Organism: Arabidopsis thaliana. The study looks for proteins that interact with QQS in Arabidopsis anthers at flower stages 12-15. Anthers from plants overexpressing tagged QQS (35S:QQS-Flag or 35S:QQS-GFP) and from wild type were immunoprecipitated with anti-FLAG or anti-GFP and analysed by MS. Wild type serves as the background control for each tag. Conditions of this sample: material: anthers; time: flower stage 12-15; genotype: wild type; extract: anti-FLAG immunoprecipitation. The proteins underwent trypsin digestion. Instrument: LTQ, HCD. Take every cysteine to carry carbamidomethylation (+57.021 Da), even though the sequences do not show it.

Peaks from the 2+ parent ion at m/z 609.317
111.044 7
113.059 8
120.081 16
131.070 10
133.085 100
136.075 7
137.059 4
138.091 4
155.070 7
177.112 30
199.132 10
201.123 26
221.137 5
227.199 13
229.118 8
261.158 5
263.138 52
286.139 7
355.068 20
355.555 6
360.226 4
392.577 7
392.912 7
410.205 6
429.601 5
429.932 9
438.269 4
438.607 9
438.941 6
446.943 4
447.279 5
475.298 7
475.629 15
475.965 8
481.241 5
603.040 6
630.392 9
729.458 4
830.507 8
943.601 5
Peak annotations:
120.081 immonium F
136.075 immonium Y
201.123 a2
229.118 b2
263.138 y2
286.139 b3
360.226 internal FLV
410.205 y3
481.241 internal LGYF
First choice: DLGYFLVFPF
Posterior probability: 0.50
Measured neutral mass: 1216.619 Da